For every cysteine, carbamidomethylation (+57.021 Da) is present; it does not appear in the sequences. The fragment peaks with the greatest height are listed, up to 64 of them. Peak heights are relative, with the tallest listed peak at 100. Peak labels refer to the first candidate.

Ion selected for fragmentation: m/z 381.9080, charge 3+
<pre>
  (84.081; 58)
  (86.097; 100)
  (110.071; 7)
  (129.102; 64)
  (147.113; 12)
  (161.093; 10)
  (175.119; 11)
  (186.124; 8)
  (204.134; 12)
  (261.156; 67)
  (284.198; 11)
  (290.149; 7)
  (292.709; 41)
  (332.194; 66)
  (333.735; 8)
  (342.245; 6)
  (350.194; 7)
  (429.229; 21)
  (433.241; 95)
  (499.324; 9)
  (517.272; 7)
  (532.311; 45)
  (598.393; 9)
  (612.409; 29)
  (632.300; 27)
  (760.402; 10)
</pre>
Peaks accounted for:
imm(K-NH3): 84.081
imm(L/I): 86.097
b2++: 129.102
y1: 147.113
y2-H2O: 186.124
y2: 204.134
y3: 261.156
y4: 332.194
y5: 433.241
b4: 499.324
y6: 532.311
b5: 612.409
Assignment: KKEIIVTAGGK - 99%
Chemical formula: C51H94N14O15
Theoretical neutral mass: 1142.7023 Da
Share of listed intensity explained: 76%
Backbone bonds with an ion: 8 of 10
Residues the ladder does not order: E3-I4

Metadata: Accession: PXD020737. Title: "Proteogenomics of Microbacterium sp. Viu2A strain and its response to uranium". Sample source (organism): Microbacterium sp. Sample details: strain: Viu2A. Proteins were cut into peptides with trypsin. MS used: Q Exactive HF.